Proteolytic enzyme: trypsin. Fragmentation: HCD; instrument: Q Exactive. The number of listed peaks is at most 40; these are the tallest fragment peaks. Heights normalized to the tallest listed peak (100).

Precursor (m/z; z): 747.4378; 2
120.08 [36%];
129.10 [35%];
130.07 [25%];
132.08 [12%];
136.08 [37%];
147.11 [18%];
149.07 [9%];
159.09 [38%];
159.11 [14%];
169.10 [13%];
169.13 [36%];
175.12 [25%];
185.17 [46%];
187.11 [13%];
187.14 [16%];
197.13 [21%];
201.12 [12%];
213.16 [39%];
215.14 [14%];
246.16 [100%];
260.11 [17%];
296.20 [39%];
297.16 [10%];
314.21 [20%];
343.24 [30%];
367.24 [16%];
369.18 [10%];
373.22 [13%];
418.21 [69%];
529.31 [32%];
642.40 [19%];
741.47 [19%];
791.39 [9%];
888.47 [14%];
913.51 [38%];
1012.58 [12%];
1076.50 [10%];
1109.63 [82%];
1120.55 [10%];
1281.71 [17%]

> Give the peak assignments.
175.12 [y1], 529.31 [y5], 642.40 [y6], 741.47 [y7], 913.51 [y9], 1012.58 [y10], 1109.63 [y11], 1281.71 [y13], 213.16 [b2], 314.21 [b3], 296.20 [b3-H2O], 367.24 [b4-H2O], 185.17 [a2], 369.18 [internal PVGD]

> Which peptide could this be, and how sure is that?
1. VITAPVGDVLPGVTR (confident)

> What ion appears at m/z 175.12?
m/z 175.12, ion y1, the last residue (R), charge 1+.

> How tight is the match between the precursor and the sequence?
The expected m/z is 747.4379, making the error -0.2 ppm.

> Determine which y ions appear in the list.
y1, y5, y6, y7, y9, y10, y11 and y13.